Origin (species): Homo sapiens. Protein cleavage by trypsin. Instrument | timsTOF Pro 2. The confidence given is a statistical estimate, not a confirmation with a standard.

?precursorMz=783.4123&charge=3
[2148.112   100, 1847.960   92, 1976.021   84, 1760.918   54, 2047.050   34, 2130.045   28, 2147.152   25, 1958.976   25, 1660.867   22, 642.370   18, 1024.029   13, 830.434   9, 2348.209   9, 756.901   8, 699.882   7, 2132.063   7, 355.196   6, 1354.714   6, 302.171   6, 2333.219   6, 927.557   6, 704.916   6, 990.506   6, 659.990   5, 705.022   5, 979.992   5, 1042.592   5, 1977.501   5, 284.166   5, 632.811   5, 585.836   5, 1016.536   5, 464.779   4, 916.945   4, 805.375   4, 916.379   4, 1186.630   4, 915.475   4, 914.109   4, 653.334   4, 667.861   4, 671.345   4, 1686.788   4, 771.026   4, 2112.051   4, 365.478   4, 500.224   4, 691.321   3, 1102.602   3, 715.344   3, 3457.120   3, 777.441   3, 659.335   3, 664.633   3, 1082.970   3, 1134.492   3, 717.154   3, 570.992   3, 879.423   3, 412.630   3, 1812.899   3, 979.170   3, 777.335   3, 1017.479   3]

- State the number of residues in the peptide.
  20 residues in total.

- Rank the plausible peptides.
  SITAQSTFNDLQDLREQILR, 0.99

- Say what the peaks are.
  927.557 y7; 1042.592 y8; 585.836 y9 2+; 642.370 y10 2+; 699.882 y11 2+; 756.901 y12 2+; 830.434 y13 2+; 1760.918 y14; 1847.960 y15; 1976.021 y16; 2047.050 y17; 1024.029 y17 2+; 2148.112 y18; 302.171 b3; 915.475 y15-H2O 2+; 1958.976 y16-NH3; 979.992 y16-NH3 2+; 284.166 b3-H2O; 355.196 b4-H2O; 671.345 b7-H2O; 2348.209 parent

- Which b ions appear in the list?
  b3.